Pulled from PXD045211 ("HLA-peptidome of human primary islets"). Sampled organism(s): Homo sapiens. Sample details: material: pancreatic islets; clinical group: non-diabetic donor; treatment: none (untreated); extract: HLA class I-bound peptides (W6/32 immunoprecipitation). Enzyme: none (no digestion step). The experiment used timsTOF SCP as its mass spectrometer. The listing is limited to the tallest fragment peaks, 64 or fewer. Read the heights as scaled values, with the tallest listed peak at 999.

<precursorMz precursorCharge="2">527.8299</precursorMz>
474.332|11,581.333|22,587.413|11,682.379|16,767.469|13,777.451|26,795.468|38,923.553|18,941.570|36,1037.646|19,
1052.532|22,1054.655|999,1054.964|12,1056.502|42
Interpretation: [-17.0265]-QIDKLTLKI
Reliability: 90%
Modifications: cyclisation to pyroglutamate on the N-terminus; Calculated monoisotopic mass: 1053.6434 Da; Precursor mass error: +1.8 ppm; Explained intensity: 90%; Backbone bonds with an ion: 5 of 8; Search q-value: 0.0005; Source protein: Intermembrane lipid transfer protein VPS13C (VPS13C, Q709C8); Taxon: Homo sapiens
Fragment annotation: 474.332 y4, 587.413 y5, 581.333 b5, 682.379 b6, 795.468 b7, 923.553 b8, 777.451 b7-H2O, 767.469 a7, 1054.655 precursor